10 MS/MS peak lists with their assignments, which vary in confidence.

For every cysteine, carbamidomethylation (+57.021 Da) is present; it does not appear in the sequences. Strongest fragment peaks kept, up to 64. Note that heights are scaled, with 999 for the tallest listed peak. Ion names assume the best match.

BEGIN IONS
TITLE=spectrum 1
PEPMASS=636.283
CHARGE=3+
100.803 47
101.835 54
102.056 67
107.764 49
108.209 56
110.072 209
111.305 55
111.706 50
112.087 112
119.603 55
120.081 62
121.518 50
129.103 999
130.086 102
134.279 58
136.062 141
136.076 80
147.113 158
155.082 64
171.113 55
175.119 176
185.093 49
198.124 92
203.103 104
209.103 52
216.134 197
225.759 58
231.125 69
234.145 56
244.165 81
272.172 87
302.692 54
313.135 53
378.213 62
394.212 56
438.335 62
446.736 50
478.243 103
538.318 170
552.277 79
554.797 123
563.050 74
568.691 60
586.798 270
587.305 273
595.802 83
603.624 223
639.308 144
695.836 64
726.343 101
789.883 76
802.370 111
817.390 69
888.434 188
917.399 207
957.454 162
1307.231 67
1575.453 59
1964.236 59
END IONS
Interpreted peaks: nothing assigned
Sequence: no confident match

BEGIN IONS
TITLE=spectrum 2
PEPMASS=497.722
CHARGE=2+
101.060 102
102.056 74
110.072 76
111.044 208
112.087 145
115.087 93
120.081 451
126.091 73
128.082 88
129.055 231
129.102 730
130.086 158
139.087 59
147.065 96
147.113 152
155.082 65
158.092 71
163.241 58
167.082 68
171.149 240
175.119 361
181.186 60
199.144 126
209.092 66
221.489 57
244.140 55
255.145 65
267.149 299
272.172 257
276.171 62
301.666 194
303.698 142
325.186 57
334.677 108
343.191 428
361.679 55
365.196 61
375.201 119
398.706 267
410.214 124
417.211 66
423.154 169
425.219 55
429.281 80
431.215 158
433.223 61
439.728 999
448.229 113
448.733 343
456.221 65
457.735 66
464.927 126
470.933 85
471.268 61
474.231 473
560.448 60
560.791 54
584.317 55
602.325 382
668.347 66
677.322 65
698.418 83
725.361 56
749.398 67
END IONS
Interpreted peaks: nothing assigned
Sequence: no peptide assigned

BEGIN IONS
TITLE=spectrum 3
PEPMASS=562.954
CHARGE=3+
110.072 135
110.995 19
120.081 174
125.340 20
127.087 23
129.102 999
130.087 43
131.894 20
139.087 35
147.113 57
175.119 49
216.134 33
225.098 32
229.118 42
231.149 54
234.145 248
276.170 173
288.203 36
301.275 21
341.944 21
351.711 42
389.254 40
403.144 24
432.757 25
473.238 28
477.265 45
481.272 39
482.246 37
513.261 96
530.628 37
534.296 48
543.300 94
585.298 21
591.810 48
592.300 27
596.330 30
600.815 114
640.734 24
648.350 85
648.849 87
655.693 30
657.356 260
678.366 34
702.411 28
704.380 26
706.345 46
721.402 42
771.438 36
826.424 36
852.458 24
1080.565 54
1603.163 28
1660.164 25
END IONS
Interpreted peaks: Imm-F = 120.081; y1-H2O = 129.102; y1-NH3 = 130.087; y1 = 147.113; y2-H2O = 216.134; y2 = 234.145; b2 = 276.170; y6^2 = 351.711; b3 = 389.254; y4 = 477.265; y10-H3PO4^2 = 543.300; y11-H3PO4^2 = 600.815; y12-H3PO4^2 = 657.356; b12-H3PO4^2 = 678.366; y6 = 702.411; y12^2 = 706.345; y13-H3PO4^2 = 721.402; y7-H3PO4 = 771.438
Sequence: FKIDSNIS(ph)PKKDSK - 90%; else FKIDS(ph)NISPKKDSK - 5%
The peaks do not settle the modification site.
Bonds covered: 6 of 13

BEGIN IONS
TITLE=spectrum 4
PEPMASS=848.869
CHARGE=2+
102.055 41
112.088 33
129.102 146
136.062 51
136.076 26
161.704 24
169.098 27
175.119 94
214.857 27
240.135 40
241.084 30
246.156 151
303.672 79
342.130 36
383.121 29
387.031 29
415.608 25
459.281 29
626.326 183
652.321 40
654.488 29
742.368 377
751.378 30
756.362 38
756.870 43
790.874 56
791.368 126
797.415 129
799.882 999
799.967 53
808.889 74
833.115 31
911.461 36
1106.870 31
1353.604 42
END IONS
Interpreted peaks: nothing assigned
Sequence: unidentified

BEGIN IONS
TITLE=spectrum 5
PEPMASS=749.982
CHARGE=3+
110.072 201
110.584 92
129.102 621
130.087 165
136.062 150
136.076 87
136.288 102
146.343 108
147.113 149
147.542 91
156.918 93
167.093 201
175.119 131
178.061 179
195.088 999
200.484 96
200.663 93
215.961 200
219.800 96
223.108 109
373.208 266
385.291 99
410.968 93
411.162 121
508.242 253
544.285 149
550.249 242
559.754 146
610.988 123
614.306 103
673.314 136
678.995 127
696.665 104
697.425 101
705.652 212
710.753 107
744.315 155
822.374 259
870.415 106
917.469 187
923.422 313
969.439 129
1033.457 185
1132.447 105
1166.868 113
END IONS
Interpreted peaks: nothing assigned
Sequence: unassigned

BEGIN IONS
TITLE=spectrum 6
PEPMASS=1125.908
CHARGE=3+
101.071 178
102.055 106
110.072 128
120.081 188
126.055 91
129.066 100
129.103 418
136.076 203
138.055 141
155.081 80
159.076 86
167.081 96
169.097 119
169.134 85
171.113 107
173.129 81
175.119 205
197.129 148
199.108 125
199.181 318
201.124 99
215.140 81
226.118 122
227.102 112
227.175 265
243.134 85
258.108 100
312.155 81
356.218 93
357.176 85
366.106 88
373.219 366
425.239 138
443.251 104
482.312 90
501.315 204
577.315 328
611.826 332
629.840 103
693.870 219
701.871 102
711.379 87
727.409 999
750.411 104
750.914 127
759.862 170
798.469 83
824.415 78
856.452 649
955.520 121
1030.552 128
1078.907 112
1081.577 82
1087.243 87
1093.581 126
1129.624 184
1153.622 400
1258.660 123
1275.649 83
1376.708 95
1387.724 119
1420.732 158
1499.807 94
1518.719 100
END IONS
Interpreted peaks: Imm-Q = 101.071; Imm-E = 102.055; internal TG = 159.076; internal PT-CO = 171.113; internal SL-CO = 173.129; y1 = 175.119; internal LT-H2O = 197.129; internal PT = 199.108; a2 = 199.181; internal SL = 201.124; internal LT = 215.140; internal EP = 227.102; b2 = 227.175; internal LE = 243.134; internal EQ = 258.108; b3 = 356.218; internal VEQ = 357.176; internal PTS(ph) = 366.106; y3 = 373.219; b4-H2O = 425.239; b4 = 443.251; y4 = 501.315; y10^2 = 577.315; y11-H3PO4^2 = 611.826; b11^2 = 629.840; b12^2 = 693.870; y6 = 727.409; b13^2 = 750.411; b13^2 13C = 750.914; y13^2 = 759.862; b7 = 798.469; y7 = 856.452; y8 = 955.520; b9 = 1030.552; b10 = 1129.624; y10 = 1153.622; b11 = 1258.660; y13-H3PO4 = 1420.732; b13 = 1499.807; y13 = 1518.719
Sequence: ILESLKNMTVEQLLTGSPTS(ph)PTVEPEKPTR - 98%
Bonds covered: 17 of 29

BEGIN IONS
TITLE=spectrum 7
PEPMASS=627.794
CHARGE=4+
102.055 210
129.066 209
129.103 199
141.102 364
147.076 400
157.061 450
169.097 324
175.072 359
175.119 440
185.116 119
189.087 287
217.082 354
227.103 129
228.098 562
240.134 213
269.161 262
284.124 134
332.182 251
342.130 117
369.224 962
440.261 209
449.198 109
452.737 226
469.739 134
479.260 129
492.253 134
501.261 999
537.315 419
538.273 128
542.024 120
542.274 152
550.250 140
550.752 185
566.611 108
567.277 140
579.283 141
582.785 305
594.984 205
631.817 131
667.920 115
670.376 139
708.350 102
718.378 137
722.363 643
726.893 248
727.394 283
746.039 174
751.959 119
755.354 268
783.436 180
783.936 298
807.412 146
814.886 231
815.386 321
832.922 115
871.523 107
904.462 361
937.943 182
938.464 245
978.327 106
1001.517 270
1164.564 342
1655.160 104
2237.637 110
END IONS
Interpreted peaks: nothing assigned
Sequence: not identified

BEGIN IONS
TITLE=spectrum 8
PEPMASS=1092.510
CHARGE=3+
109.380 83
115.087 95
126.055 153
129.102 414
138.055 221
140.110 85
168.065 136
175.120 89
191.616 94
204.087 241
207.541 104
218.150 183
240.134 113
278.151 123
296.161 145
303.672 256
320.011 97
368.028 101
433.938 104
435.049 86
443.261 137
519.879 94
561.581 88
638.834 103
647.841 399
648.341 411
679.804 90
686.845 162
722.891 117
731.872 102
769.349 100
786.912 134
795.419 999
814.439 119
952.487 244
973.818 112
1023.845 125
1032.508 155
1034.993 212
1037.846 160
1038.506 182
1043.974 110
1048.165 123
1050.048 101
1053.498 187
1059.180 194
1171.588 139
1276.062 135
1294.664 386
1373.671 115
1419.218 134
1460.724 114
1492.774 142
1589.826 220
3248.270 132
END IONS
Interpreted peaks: nothing assigned
Sequence: no reliable match

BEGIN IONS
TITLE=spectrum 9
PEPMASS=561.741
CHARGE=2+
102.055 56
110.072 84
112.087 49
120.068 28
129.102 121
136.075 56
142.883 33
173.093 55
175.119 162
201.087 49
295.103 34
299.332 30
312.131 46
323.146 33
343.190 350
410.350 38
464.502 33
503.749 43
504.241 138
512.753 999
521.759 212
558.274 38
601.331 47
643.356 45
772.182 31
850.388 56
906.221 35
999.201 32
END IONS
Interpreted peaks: nothing assigned
Sequence: unidentified

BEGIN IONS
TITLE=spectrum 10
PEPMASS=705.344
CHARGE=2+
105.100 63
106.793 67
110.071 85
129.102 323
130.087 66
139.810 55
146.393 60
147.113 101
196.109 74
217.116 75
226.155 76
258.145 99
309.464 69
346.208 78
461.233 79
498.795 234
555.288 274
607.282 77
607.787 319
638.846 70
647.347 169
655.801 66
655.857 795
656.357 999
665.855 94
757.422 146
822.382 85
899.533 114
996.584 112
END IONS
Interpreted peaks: nothing assigned
Sequence: no peptide assigned

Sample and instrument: Sample species: Homo sapiens. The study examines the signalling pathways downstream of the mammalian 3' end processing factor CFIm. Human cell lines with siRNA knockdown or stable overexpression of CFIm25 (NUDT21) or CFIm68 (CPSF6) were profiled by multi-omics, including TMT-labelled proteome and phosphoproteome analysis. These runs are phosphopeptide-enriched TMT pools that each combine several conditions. Mass spectrometer: Q Exactive HF.